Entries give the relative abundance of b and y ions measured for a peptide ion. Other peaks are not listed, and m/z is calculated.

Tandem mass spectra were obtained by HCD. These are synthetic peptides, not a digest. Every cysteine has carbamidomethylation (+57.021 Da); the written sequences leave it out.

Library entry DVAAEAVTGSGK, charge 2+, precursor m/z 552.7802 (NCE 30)
BEGIN PEAKS
890.458,999 [y10]
215.103,789 [b2]
748.384,559 [y8]
819.421,559 [y9]
619.341,480 [y7]
286.140,440 [b3]
449.235,380 [y5]
548.304,240 [y6]
348.188,180 [y4]
357.177,130 [b4]
291.166,70 [y3]
204.134,60 [y2]
557.257,50 [b6]
147.113,40 [y1]
486.219,40 [b5]
END PEAKS

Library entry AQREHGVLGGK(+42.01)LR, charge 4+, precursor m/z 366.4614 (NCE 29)
BEGIN PEAKS
288.203,999 [y2]
340.167,969 [b6²⁺]
389.701,749 [b7²⁺]
175.119,430 [y1]
679.327,190 [b6]
515.330,180 [y4]
572.352,180 [y5]
446.243,170 [b8²⁺]
778.395,170 [b7]
458.309,160 [y3]
474.754,100 [b9²⁺]
311.656,90 [b5²⁺]
229.658,80 [y3²⁺]
622.306,60 [b5]
258.169,50 [y4²⁺]
503.265,50 [b10²⁺]
356.204,40 [b3]
144.605,30 [y2²⁺]
485.247,20 [b4]
1005.522,20 [b10]
END PEAKS

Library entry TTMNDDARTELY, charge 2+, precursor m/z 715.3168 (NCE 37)
BEGIN PEAKS
752.394,999 [y6]
203.103,519 [b2]
1096.491,500 [y9]
867.421,390 [y7]
182.081,350 [y1]
1227.531,330 [y10]
982.448,250 [y8]
905.378,140 [b8]
295.165,120 [y2]
681.357,110 [y5]
1135.468,100 [b10]
1006.426,40 [b9]
1328.579,30 [y11]
334.143,10 [b3]
END PEAKS

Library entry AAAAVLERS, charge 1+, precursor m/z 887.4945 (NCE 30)
BEGIN PEAKS
384.224,999 [b5]
285.156,969 [b4]
262.151,779 [y2]
782.452,709 [b8]
214.119,340 [b3]
497.308,300 [b6]
626.351,210 [b7]
504.278,130 [y4]
END PEAKS

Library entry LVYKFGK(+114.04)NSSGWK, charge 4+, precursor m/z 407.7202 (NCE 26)
BEGIN PEAKS
708.357,999 [y11²⁺]
626.825,969 [y10²⁺]
472.574,899 [y11³⁺]
390.214,809 [y3]
477.246,729 [y4]
562.778,659 [y9²⁺]
213.160,599 [b2]
505.597,480 [y12³⁺]
564.278,470 [y5]
678.321,400 [y6]
147.113,320 [y1]
333.192,160 [y2]
489.244,130 [y8²⁺]
460.733,110 [y7²⁺]
282.642,90 [y5²⁺]
239.126,60 [y4²⁺]
339.664,60 [y6²⁺]
1124.548,60 [y9]
418.219,50 [y10³⁺]
END PEAKS

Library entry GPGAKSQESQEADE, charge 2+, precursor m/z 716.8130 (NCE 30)
BEGIN PEAKS
263.087,999 [y2]
550.254,689 [b11²⁺]
970.459,649 [b10]
755.368,609 [b8]
643.286,589 [b13²⁺]
842.400,579 [b9]
148.060,519 [y1]
1099.501,490 [b11]
585.773,450 [b12²⁺]
283.140,350 [b4]
1170.539,300 [b12]
334.124,260 [y3]
411.235,260 [b5]
485.733,260 [b10²⁺]
END PEAKS

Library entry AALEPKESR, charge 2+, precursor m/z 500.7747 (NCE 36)
BEGIN PEAKS
616.341,999 [y5]
308.674,270 [y5²⁺]
745.384,240 [y6]
262.151,190 [y2]
175.119,180 [y1]
256.166,130 [b3]
143.081,120 [b2]
858.468,110 [y7]
391.194,100 [y3]
465.256,20 [y8²⁺]
END PEAKS

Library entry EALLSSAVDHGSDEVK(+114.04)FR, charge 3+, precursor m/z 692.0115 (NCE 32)
BEGIN PEAKS
824.390,999 [y14²⁺]
1051.517,450 [y8]
880.932,440 [y15²⁺]
780.874,370 [y13²⁺]
201.087,320 [b2]
594.791,250 [y9²⁺]
652.305,200 [y10²⁺]
314.171,190 [b3]
1188.576,170 [y9]
937.474,150 [y16²⁺]
1303.603,130 [y10]
175.119,110 [y1]
737.358,110 [y12²⁺]
792.436,100 [y5]
907.463,100 [y6]
701.839,90 [y11²⁺]
332.200,60 [y4²⁺]
994.495,60 [y7]
564.325,50 [y3]
END PEAKS

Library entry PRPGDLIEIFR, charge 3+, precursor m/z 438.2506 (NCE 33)
BEGIN PEAKS
564.314,999 [y4]
523.262,909 [b5]
636.346,799 [b6]
435.271,350 [y3]
262.135,230 [b5²⁺]
175.119,220 [y1]
322.187,180 [y2]
677.398,160 [y5]
254.161,140 [b2]
608.346,130 [y10²⁺]
749.430,80 [b7]
318.677,60 [b6²⁺]
878.473,40 [b8]
375.219,20 [b7²⁺]
408.235,20 [b4]
218.139,10 [y3²⁺]
790.482,10 [y6]
END PEAKS

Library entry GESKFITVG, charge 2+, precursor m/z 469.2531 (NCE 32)
BEGIN PEAKS
175.108,999 [y2]
763.398,790 [b7]
549.267,523 [b5]
187.071,511 [b2]
662.351,441 [b6]
402.198,232 [b4]
751.435,151 [y7]
274.103,81 [b3]
276.155,70 [y3]
382.203,58 [b7²⁺]
664.403,23 [y6]
END PEAKS